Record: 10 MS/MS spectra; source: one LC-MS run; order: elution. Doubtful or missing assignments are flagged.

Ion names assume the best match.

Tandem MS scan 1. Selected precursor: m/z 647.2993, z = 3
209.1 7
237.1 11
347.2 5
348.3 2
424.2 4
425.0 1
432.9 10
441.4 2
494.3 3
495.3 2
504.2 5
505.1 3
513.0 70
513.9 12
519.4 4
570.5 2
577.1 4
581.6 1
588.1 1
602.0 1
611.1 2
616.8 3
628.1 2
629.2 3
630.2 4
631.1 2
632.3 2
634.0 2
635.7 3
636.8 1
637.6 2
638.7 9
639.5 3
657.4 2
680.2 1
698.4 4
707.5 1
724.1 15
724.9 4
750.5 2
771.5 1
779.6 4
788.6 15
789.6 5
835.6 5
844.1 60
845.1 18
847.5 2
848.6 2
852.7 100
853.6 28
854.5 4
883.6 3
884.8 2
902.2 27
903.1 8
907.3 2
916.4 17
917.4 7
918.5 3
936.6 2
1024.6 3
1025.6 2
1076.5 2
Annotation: 209.1 a2; 237.1 b2; 347.2 b3-H2O; 432.9 y7^2; 494.3 b4; 513.0 y8^2; 635.7 b11^2; 724.1 y12^2; 750.5 y6-NH3; 788.6 y13^2; 852.7 y14^2; 883.6 b15^2; 902.2 y15^2; 916.4 b8; 917.4 b8 M+1; 1024.6 y8; 1025.6 y8 M+1
ID: HVQEYGSDC(cam)PPPNQRR (prob. 99%)
Mods: carbamidomethylation on C9; Elemental formula: C80H122N28O27S; Source protein: Histone acetyltransferase p300 (EP300, Q09472); Taxon: Homo sapiens

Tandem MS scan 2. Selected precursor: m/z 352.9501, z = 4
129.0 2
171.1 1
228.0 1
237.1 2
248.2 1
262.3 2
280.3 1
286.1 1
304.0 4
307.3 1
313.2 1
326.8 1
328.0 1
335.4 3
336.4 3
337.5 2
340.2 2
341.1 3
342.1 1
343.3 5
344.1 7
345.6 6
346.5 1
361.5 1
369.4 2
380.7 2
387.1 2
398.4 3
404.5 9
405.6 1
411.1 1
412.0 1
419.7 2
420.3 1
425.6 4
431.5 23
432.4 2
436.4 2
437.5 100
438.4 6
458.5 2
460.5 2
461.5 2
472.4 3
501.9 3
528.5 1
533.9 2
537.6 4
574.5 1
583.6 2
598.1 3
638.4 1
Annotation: 336.4 b3; 343.3 y3; 369.4 b7^2; 404.5 y11^3; 431.5 y12-H2O^3; 437.5 y12^3; 458.5 y8^2; 472.4 y4; 501.9 y9^2; 533.9 b10^2; 537.6 y10^2
ID: VVHASDKTVEVKP (prob. 99%)
Mods: none; Elemental formula: C62H105N17O20; Source protein: Histone acetyltransferase p300 (EP300, Q09472); Taxon: Homo sapiens

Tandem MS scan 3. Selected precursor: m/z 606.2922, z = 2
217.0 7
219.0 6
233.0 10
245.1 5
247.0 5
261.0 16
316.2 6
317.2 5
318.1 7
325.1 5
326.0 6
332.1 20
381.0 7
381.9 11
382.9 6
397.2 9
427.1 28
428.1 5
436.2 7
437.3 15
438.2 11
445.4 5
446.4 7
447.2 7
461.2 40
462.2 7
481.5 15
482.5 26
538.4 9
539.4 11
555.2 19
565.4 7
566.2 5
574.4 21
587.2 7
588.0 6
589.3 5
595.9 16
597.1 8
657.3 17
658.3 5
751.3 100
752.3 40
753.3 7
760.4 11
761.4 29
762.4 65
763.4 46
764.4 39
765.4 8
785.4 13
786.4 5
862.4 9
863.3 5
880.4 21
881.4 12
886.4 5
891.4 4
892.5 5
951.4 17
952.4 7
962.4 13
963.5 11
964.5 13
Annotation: 233.0 a2; 261.0 b2; 326.0 y2; 332.1 b3; 427.1 y3; 428.1 y3 M+1; 461.2 b4; 462.2 b4 M+1; 555.2 y4; 657.3 b6; 658.3 b6 M+1; 751.3 y6; 752.3 y6 M+1; 785.4 b7; 786.4 b7 M+1; 862.4 y7-H2O; 880.4 y7; 881.4 y7 M+1; 886.4 b8; 951.4 y8; 952.4 y8 M+1
ID: M(ox)LAEPVKTC(triox)R (prob. 90%)
Mods: oxidation on M1 and trioxidation on C9; Elemental formula: C48H86N14O18S2; Source protein: Methylcytosine dioxygenase TET2 (TET2, Q6N021); Taxon: Homo sapiens

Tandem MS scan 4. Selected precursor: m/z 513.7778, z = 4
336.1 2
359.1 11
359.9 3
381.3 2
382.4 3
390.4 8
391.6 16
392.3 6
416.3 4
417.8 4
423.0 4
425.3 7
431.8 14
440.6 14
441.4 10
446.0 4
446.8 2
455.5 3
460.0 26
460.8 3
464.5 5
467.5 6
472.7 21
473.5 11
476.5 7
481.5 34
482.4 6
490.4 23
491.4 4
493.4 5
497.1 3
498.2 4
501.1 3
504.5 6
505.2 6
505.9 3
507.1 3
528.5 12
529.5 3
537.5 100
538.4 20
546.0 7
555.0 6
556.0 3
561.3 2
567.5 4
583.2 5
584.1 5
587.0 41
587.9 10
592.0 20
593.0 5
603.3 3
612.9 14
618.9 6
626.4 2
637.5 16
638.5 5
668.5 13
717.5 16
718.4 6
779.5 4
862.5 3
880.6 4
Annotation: 336.1 b3; 391.6 y10^3; 416.3 y3; 440.6 b8^2; 481.5 b9-H2O^2; 490.4 b9^2; 528.5 y9-H2O^2; 537.5 y9^2; 587.0 y10^2; 637.5 y11^2; 668.5 b12^2; 717.5 y6; 718.4 y6 M+1; 779.5 b7
ID: VVHASDK(ac)TVEVKPGM(ox)K(ac)AR (prob. 80%)

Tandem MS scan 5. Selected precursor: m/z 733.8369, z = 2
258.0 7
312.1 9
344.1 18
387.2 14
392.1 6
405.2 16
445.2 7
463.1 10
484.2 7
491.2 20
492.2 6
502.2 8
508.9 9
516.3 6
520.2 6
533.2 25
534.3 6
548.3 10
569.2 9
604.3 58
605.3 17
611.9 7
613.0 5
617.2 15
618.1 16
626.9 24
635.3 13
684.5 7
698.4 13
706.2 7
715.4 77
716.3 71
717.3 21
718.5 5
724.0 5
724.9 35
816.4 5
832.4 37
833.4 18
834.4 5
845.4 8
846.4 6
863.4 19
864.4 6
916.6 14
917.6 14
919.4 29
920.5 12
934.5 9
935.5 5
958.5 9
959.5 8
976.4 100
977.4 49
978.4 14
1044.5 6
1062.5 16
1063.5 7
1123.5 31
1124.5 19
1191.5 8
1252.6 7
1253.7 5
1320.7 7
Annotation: 258.0 y2-H2O; 344.1 b3; 387.2 y3-H2O; 405.2 y3; 463.1 a4; 491.2 b4; 492.2 b4 M+1; 516.3 y4-NH3; 520.2 a5; 533.2 y4; 534.3 y4 M+1; 548.3 b5; 604.3 y5; 605.3 y5 M+1; 617.2 b6-H2O; 626.9 y11^2; 635.3 b6; 684.5 y12^2; 724.9 precursor-H2O^2; 832.4 y7; 833.4 y7 M+1; 845.4 b8-H2O; 863.4 b8; 864.4 b8 M+1; 919.4 y8; 920.5 y8 M+1; 934.5 b9; 935.5 b9 M+1; 958.5 y9-H2O; 976.4 y9; 977.4 y9 M+1; 1044.5 b10-H2O; 1062.5 b10; 1063.5 b10 M+1; 1123.5 y10; 1124.5 y10 M+1; 1191.5 b11; 1252.6 y11; 1253.7 y11 M+1; 1320.7 b12
ID: VDEFGSVEAQEEK (prob. 99%)
Mods: none; Elemental formula: C62H95N15O26; Source protein: Methylcytosine dioxygenase TET2 (TET2, Q6N021); Taxon: Homo sapiens

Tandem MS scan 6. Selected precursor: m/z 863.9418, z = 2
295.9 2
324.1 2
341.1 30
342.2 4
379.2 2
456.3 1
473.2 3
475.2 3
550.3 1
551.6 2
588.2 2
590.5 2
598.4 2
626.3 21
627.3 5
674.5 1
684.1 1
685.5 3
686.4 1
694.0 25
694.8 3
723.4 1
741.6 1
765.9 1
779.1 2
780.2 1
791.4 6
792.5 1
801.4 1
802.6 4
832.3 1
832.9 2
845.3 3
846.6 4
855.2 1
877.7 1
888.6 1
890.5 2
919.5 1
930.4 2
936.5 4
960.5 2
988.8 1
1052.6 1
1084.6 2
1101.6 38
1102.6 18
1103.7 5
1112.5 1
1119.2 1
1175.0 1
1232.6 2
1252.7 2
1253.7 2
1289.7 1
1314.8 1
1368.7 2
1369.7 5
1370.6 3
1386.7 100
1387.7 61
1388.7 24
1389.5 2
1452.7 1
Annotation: 341.1 b2; 475.2 y4; 626.3 b5; 627.3 b5 M+1; 694.0 y13^2; 779.1 y14^2; 791.4 y7; 792.5 y7 M+1; 936.5 b8; 1101.6 y10; 1102.6 y10 M+1; 1252.7 b11; 1368.7 y13-H2O; 1369.7 y13-NH3; 1370.6 y13-NH3 M+1; 1386.7 y13; 1387.7 y13 M+1; 1452.7 b13
ID: K(ac)K(ac)PGMPNVSNDLSQK (prob. 90%)
Mods: acetylation on K1 and acetylation on K2; Elemental formula: C73H123N21O25S; Source protein: Histone acetyltransferase p300 (EP300, Q09472); Taxon: Homo sapiens

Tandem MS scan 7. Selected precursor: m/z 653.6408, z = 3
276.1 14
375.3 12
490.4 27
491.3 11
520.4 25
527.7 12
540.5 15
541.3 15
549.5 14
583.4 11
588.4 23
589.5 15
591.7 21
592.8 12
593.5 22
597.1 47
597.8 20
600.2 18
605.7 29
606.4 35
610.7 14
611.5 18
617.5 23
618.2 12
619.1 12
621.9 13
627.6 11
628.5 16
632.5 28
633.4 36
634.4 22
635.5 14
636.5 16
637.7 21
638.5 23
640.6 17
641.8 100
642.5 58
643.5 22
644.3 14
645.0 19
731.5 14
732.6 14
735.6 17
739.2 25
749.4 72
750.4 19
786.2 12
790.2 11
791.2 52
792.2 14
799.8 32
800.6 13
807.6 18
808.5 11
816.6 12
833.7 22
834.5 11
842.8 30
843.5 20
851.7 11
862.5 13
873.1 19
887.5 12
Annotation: 276.1 y2; 549.5 b10^2; 605.7 b11^2; 611.5 y11^2; 735.6 b13^2; 749.4 y6; 750.4 y6 M+1; 862.5 y7
ID: DLHNM(ox)Q(-nh3)NGSTLVC(cam)TLTR (prob. 15%) or DLHNM(ox)QN(-nh3)GSTLVC(cam)TLTR (prob. 10%) or DLHN(-nh3)M(ox)QNGSTLVC(cam)TLTR (prob. 10%)

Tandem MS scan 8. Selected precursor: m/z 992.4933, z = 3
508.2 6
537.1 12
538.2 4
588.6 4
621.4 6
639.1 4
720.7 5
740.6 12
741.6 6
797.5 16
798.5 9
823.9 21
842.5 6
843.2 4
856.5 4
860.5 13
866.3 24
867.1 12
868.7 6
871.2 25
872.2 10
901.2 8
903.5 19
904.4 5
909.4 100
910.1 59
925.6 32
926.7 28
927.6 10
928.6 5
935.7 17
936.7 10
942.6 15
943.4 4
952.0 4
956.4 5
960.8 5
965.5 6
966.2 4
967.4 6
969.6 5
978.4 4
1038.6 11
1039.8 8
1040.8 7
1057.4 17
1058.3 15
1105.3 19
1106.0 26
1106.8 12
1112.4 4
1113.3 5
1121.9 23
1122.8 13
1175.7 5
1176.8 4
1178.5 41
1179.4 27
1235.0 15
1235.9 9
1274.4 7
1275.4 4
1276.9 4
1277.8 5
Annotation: 508.2 b4; 588.6 y12^2; 621.4 b5; 639.1 y13^2; 720.7 y14^2; 740.6 y7; 741.6 y7 M+1; 797.5 y8; 798.5 y8 M+1; 823.9 y23^3; 842.5 y16^2; 866.3 y24^3; 868.7 y9; 871.2 y17^2; 901.2 b15^2; 909.4 y25^3; 925.6 y10; 935.7 y18^2; 942.6 y26^3; 969.6 b16^2; 1038.6 y11; 1039.8 y11 M+1; 1057.4 y20^2; 1121.9 y21^2; 1175.7 y12; 1176.8 y12 M+1; 1178.5 y22^2; 1235.0 y23^2; 1276.9 y13
ID: C(triox)VEQIIEKDEGPFYTHLGAGPNVAAIR (prob. 85%)
Mods: trioxidation on C1; Elemental formula: C130H203N35O43S; Source protein: Methylcytosine dioxygenase TET2 (TET2, Q6N021); Taxon: Homo sapiens

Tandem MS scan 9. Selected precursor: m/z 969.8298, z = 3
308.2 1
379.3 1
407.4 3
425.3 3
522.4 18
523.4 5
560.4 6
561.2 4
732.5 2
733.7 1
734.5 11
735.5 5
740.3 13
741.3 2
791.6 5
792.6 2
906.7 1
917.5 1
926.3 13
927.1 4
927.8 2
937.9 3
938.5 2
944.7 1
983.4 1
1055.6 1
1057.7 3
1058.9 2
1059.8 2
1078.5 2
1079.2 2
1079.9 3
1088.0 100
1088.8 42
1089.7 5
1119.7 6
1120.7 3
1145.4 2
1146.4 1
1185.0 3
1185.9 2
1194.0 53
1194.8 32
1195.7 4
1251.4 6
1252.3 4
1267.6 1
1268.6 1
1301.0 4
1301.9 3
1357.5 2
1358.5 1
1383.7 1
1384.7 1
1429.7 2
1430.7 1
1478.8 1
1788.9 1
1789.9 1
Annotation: 407.4 b4; 522.4 b5; 523.4 b5 M+1; 560.4 y10^2; 734.5 b7; 735.5 b7 M+1; 740.3 y13^2; 791.6 y7; 792.6 y7 M+1; 926.3 y16^2; 937.9 y25^3; 1057.7 b10; 1058.9 b10 M+1; 1088.0 y19^2; 1119.7 y10; 1120.7 y10 M+1; 1194.0 y21^2; 1251.4 y22^2; 1301.0 y23^2; 1478.8 y13
ID: PPIVDPDPLIPC(cam)DLMDGRDAFLTLAR (prob. 90%)
Mods: carbamidomethylation on C12; Elemental formula: C129H207N33O39S2; Source protein: Histone acetyltransferase p300 (EP300, Q09472); Taxon: Homo sapiens

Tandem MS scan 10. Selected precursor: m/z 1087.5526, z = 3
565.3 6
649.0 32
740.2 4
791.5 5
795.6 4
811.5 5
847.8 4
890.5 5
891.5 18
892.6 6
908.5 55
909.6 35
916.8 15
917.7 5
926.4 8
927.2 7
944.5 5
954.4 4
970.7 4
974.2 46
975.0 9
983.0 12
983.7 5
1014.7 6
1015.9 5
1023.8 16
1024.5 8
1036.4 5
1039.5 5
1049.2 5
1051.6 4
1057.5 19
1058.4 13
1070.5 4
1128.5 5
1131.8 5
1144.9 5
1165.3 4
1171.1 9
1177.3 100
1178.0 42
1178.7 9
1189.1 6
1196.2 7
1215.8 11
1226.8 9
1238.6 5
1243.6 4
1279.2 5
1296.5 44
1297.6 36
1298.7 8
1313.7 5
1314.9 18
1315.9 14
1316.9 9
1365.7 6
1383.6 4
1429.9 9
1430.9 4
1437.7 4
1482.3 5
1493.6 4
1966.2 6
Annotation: 565.3 y5; 649.0 y11^2; 795.6 b9; 811.5 y7; 890.5 b10-H2O; 891.5 b10-NH3; 892.6 b10-NH3 M+1; 908.5 b10; 909.6 b10 M+1; 916.8 y16^2; 926.4 b19^2; 974.2 y17^2; 983.0 b20^2; 1014.7 y18-H2O^2; 1023.8 y18^2; 1039.5 y9; 1128.5 y20^2; 1177.3 y21^2; 1215.8 b13; 1296.5 y11; 1297.6 y11 M+1; 1314.9 b14; 1315.9 b14 M+1; 1429.9 b15; 1430.9 b15 M+1; 1482.3 y28^2
ID: LIAGPAANSLPPIVDPDPLIPC(cam)DLMDGRDAF (prob. 90%)
Mods: carbamidomethylation on C22; Elemental formula: C145H230N36O45S2; Source protein: Histone acetyltransferase p300 (EP300, Q09472); Taxon: Homo sapiens

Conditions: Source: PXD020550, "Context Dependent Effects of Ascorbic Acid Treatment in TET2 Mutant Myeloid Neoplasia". Organism of origin: Homo sapiens. TET2 band excised from SDS-PAGE gel, destained, in-gel digested; LC-MS/MS on LTQ Orbitrap Elite; searched in Proteome Discoverer for lysine acetylation, label-free quantification of peptide peak areas. The digestion used trypsin. The peptide ions were fragmented by CID; the mass spectrometer was LTQ Orbitrap Elite. Fragments were measured at unit resolution, so match them within 0.5 m/z.